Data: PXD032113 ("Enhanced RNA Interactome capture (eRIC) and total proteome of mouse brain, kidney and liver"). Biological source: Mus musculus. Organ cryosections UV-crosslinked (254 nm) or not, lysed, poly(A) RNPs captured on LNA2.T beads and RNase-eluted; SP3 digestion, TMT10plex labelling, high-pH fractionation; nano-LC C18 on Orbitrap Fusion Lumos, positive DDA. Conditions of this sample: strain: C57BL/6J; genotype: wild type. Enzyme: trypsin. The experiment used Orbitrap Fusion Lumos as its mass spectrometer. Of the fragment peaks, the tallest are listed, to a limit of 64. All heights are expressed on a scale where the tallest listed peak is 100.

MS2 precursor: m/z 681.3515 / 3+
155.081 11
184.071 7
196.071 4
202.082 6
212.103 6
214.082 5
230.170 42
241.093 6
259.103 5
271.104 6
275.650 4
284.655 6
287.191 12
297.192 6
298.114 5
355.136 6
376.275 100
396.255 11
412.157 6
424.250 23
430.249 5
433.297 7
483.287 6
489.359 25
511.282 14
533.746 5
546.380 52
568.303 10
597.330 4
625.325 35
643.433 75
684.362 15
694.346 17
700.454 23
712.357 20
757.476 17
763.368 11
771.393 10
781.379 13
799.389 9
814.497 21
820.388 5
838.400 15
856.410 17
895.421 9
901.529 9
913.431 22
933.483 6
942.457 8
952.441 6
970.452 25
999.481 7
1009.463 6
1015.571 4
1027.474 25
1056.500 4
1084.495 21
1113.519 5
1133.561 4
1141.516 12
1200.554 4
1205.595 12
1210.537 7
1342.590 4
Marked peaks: 376.275 y1 | 489.359 y2 | 546.380 y3 | 643.433 y4 | 700.454 y5 | 757.476 y6 | 814.497 y7 | 901.529 y8 | 1015.571 y10 | 287.191 b1 | 424.250 b2 | 511.282 b3 | 568.303 b4 | 284.655 b4^2+ | 625.325 b5 | 712.357 b6 | 799.389 b7 | 856.410 b8 | 913.431 b9 | 970.452 b10 | 1027.474 b11 | 1084.495 b12 | 1141.516 b13 | 1342.590 b16 | 275.650 b4-H2O^2+ | 694.346 b6-H2O | 781.379 b7-H2O | 838.400 b8-H2O | 895.421 b9-H2O | 952.441 b10-H2O | 1009.463 b11-H2O | 533.746 b12-H2O^2+ | 1210.537 b14-H2O | 396.255 a2 | 483.287 a3 | 597.330 a5 | 684.362 a6 | 771.393 a7 | 942.457 a10 | 999.481 a11 | 1056.500 a12 | 1113.519 a13 | 155.081 internal GP | 184.071 internal SGG-H2O | 202.082 internal SGG | 212.103 internal GGP | 259.103 internal SGGG | 230.170 cleaved tag
Putative IDs:
- [TMT6plex]-GHSGGSSGGGGGGSGGGPGIK[TMT6plex] (very high)
Mods: a TMT 6/10/11-plex tag on the N-terminus and a TMT 6/10/11-plex tag on K21
Formula: C77[13C]8H138N26[15N]2O30
Backbone bonds with an ion: 20 of 20
Protein match: Fibronectin type III domain-containing protein 3B (Fndc3b, Q6NWW9)
Taxon: Mus musculus
Measured neutral mass: 2041.033 Da
Order not fixed by the main ion series: none